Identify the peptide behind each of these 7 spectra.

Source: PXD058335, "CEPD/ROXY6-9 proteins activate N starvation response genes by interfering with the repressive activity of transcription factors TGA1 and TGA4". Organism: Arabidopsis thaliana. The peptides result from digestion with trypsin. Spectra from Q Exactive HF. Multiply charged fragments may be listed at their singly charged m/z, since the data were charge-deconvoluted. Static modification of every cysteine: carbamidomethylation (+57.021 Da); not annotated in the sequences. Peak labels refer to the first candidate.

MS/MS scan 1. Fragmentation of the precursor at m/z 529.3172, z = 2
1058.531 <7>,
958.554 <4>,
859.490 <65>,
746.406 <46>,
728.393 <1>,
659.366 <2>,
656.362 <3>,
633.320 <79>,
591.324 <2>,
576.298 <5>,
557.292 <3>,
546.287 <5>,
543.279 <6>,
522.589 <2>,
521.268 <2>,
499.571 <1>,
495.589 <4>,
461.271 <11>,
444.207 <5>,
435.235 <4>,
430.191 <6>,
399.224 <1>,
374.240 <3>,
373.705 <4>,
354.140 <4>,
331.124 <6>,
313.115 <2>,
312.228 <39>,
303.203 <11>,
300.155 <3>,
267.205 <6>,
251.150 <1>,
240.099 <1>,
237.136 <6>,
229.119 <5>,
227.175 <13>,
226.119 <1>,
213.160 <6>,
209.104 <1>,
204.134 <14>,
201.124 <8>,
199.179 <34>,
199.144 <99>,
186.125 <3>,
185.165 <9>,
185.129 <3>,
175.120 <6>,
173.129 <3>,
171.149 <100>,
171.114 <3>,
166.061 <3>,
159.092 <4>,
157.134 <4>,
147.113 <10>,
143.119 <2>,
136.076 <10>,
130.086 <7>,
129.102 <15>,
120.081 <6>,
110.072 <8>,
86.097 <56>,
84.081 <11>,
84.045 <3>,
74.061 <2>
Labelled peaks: 147.11 y1, 204.13 y2, 303.20 y3, 374.24 y4, 461.27 y5, 576.30 y6, 633.32 y7, 746.41 y8, 373.71 y8^2, 859.49 y9, 958.55 y10, 199.14 b2, 312.23 b3, 129.10 y1-H2O, 130.09 y1-NH3, 186.13 y2-H2O, 728.39 y8-H2O, 171.15 a2, 143.12 IG-CO internal, 171.11 IG internal, 185.17 VL-CO internal, 199.18 LI-CO internal, 213.16 VL internal, 227.18 LI internal, 331.12 GDSA internal, 399.22 LIGD internal, 84.08 imm. K-NH3, 86.10 imm. L/I
First choice: VVLIGDSAVGK
P(correct): 99%
Calculated monoisotopic mass: 1056.6179 Da
Share of listed intensity explained: 82%

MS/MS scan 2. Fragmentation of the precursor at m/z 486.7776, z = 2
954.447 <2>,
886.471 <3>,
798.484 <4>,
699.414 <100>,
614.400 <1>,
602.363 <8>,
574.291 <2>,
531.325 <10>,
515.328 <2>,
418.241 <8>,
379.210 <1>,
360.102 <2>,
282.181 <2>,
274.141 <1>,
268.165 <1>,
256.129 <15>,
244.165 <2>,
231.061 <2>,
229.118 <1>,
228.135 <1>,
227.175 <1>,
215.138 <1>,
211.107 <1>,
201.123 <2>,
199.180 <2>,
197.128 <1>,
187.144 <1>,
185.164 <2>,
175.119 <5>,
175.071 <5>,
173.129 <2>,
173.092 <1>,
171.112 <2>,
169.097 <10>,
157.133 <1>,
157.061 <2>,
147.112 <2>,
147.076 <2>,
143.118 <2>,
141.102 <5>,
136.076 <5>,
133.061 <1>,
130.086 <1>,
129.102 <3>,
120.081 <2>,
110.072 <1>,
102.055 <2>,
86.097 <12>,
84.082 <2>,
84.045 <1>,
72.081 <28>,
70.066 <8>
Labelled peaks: 175.12 y1, 418.24 y4, 531.33 y5, 602.36 y6, 699.41 y7, 798.48 y8, 175.07 b2, 274.14 b3, 157.06 b2-H2O, 256.13 b3-H2O, 147.08 a2, 141.10 PA-CO internal, 143.12 LG-CO internal, 169.10 PA internal, 171.11 LG internal, 197.13 VP internal, 268.17 VPA internal, 282.18 PAL internal, 70.07 imm. P, 72.08 imm. V, 86.10 imm. L/I
First choice: SSVPALGSVR
P(correct): 99%
Calculated monoisotopic mass: 971.5400 Da
Share of listed intensity explained: 81%
Protein's organism: Arabidopsis thaliana

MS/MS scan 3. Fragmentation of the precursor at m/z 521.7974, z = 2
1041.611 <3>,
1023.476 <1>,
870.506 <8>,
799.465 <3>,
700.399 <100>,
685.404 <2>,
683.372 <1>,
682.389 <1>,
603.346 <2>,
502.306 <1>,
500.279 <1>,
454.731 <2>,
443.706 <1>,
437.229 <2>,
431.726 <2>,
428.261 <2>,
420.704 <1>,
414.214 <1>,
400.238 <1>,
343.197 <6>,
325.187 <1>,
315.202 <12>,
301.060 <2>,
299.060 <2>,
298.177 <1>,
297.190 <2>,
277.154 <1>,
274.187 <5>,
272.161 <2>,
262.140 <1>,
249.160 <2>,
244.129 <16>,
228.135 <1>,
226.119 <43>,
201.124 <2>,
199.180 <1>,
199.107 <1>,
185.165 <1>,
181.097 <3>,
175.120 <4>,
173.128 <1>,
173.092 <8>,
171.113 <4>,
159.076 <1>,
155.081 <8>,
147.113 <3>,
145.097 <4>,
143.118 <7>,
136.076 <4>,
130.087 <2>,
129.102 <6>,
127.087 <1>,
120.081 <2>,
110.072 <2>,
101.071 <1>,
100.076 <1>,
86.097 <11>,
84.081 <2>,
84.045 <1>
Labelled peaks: 175.12 y1, 274.19 y2, 603.35 y5, 700.40 y6, 799.47 y7, 400.24 y7^2, 870.51 y8, 173.09 b2, 244.13 b3, 343.20 b4, 682.39 y6-H2O, 683.37 y6-NH3, 155.08 b2-H2O, 226.12 b3-H2O, 325.19 b4-H2O, 145.10 a2, 315.20 a4, 143.12 AV-CO internal, 171.11 AV internal, 173.13 TV-CO internal, 181.10 PT-H2O internal, 199.11 PT internal, 201.12 TV internal, 272.16 TAV internal, 298.18 VPT internal, 84.05 imm. E-H2O
First choice: ATAVPTVEVR
P(correct): 99%
Calculated monoisotopic mass: 1041.5819 Da
Share of listed intensity explained: 78%

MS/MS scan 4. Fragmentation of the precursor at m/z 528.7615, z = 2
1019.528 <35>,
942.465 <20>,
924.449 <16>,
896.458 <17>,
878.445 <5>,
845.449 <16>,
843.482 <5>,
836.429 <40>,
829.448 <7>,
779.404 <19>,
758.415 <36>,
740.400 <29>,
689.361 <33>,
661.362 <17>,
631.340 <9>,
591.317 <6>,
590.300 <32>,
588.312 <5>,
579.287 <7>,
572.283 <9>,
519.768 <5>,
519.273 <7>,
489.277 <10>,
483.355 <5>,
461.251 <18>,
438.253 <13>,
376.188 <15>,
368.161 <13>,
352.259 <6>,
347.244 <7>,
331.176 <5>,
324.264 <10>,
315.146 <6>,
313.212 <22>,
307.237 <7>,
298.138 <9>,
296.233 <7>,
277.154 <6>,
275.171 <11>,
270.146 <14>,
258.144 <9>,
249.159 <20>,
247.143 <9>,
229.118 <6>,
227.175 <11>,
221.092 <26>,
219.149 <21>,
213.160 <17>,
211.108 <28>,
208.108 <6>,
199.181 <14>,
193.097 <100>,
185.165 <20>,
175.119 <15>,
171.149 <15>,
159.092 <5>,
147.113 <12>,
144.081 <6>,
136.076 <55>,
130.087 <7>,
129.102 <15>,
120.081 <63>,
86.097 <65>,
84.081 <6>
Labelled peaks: 147.11 y1, 275.17 y2, 461.25 y3, 689.36 y5, 836.43 y6, 221.09 b2, 368.16 b3, 129.10 y1-H2O, 130.09 y1-NH3, 258.14 y2-NH3, 572.28 y4-H2O, 193.10 a2, 376.19 FVE internal, 84.08 imm. K-NH3, 120.08 imm. F, 136.08 imm. Y, 159.09 imm. W
First choice: GYFVEWQK
P(correct): 99%
Calculated monoisotopic mass: 1055.5076 Da
Share of listed intensity explained: 39%

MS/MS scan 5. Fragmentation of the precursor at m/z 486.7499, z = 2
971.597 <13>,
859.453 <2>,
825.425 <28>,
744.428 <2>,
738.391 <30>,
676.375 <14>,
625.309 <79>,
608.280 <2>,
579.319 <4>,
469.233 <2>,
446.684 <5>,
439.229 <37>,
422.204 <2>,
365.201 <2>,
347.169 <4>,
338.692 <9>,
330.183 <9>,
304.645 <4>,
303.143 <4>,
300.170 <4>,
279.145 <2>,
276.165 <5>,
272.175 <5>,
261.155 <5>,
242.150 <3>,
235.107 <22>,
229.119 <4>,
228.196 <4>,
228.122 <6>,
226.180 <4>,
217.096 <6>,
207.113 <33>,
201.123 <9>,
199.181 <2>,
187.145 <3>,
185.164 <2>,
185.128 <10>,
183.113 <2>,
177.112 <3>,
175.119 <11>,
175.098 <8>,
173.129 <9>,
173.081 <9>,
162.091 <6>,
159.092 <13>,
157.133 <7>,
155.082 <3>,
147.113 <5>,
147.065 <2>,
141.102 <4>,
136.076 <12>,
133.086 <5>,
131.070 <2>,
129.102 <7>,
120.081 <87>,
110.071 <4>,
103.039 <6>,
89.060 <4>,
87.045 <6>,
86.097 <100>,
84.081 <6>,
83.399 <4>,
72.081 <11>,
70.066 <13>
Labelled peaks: 175.12 y1, 276.17 y2, 439.23 y3, 625.31 y4, 738.39 y5, 825.43 y6, 235.11 b2, 422.20 y3-NH3, 608.28 y4-NH3, 304.65 y4-NH3^2, 217.10 b2-H2O, 330.18 b3-H2O, 207.11 a2, 173.13 SI-CO internal, 183.11 SI-H2O internal, 201.12 SI internal, 272.18 IW-CO internal, 300.17 IW internal, 86.10 imm. L/I, 120.08 imm. F, 136.08 imm. Y, 159.09 imm. W
First choice: FSIWYTR
P(correct): 99%
Calculated monoisotopic mass: 971.4865 Da
Share of listed intensity explained: 70%

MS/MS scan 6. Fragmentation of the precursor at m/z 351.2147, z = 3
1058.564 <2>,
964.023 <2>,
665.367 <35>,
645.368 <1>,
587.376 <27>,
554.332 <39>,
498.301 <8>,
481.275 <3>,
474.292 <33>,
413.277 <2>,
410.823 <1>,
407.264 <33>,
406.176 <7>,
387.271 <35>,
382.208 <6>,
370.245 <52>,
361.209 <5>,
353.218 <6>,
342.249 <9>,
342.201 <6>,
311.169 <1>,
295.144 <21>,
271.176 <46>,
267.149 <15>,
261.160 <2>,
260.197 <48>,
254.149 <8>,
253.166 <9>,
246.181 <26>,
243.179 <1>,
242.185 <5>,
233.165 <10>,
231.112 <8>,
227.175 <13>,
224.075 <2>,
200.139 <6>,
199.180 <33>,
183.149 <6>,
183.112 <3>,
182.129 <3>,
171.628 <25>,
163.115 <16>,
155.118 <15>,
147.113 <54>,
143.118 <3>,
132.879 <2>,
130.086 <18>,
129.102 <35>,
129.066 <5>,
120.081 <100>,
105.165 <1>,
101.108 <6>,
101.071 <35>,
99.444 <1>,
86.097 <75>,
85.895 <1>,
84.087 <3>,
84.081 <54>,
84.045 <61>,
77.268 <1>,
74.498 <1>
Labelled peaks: 147.11 y1, 260.20 y2, 407.26 y3, 554.33 y4, 261.16 y6^3, 200.14 b2, 271.18 b3, 370.25 b4, 498.30 b5, 645.37 b6, 129.10 y1-H2O, 130.09 y1-NH3, 242.19 y2-H2O, 665.37 y5-NH3, 182.13 b2-H2O, 183.11 b2-NH3, 253.17 b3-H2O, 254.15 b3-NH3, 353.22 b4-NH3, 481.28 b5-NH3, 101.11 a1, 243.18 a3, 342.25 a4, 267.15 FF-CO internal, 295.14 FF internal, 84.05 imm. Q-NH3, 84.08 imm. K-NH3, 86.10 imm. L/I, 101.07 imm. Q, 120.08 imm. F
First choice: KAAVQFFLK
P(correct): 99%
Calculated monoisotopic mass: 1050.6226 Da
Share of listed intensity explained: 73%

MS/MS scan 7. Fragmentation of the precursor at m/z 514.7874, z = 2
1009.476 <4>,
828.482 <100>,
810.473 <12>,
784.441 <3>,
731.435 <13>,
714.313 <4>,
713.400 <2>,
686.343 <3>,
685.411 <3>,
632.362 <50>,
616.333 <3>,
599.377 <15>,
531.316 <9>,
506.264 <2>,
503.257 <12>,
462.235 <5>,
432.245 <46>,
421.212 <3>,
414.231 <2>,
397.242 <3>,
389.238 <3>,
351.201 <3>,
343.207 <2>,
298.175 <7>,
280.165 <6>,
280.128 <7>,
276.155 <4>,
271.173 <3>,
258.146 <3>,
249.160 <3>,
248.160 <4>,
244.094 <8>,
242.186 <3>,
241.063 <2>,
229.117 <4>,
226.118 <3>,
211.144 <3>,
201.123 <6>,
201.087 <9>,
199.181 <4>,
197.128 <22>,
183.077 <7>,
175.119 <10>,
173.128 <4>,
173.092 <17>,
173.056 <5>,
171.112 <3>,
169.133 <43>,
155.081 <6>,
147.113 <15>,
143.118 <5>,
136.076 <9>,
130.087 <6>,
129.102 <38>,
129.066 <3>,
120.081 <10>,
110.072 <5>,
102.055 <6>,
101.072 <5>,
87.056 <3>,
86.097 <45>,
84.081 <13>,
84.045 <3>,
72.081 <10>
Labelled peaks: 147.11 y1, 248.16 y2, 432.25 y4, 531.32 y5, 632.36 y6, 731.44 y7, 828.48 y8, 201.09 b2, 129.10 y1-H2O, 130.09 y1-NH3, 414.23 y4-H2O, 810.47 y8-H2O, 183.08 b2-H2O, 280.13 b3-H2O, 102.06 a1, 173.09 a2, 169.13 PV-CO internal, 173.13 VT-CO internal, 197.13 PV internal, 201.12 VT internal, 280.17 PVT-H2O internal, 298.18 PVT internal, 397.24 PVTV internal, 72.08 imm. V, 84.05 imm. E-H2O, 84.08 imm. K-NH3
First choice: EAPVTVPSTK
P(correct): 90%
Calculated monoisotopic mass: 1027.5550 Da
Share of listed intensity explained: 68%